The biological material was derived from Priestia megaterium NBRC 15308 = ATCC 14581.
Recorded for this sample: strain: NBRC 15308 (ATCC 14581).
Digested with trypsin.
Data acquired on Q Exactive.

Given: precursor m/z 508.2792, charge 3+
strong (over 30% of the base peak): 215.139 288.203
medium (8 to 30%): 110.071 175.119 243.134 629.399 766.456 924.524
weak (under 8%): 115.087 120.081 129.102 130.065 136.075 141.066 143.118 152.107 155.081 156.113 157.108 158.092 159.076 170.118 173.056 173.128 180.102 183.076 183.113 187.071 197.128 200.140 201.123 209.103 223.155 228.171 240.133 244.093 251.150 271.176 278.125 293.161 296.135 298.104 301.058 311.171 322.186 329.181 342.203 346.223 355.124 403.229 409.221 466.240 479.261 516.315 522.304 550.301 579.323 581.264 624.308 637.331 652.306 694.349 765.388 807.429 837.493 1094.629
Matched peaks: y1 175.119, y2 288.203, y3 403.229, y4 516.315, y5 629.399, y6 766.456, y7 837.493, y8 924.524, y10 1094.629, b2 243.134, y1-H2O 157.108, y1-NH3 158.092, y2-NH3 271.176, a2 215.139, SA-H2O internal 141.066, SA internal 159.076, DG internal 173.056, IS-CO internal 173.128, IS-H2O internal 183.113, AD internal 187.071, IS internal 201.123, AH internal 209.103, HI-CO internal 223.155, ADG internal 244.093, HI internal 251.150, SAH-H2O internal 278.125, SAH internal 296.135, AHI internal 322.186, GISA internal 329.181, ILD internal 342.203, ISAH internal 409.221, HILD internal 479.261, imm H 110.071
First choice: LEADGISAHILDLR (0.99)
Modifications: none; Chemical formula: C66H111N19O22; Calculated mass: 1521.8151 Da; Source protein: 2-oxoisovalerate dehydrogenase subunit beta (bfmBAB, A0A0B6AMB3); Organism: Priestia megaterium; Order taken from the database: L1-E2, A3-D4, G5-I6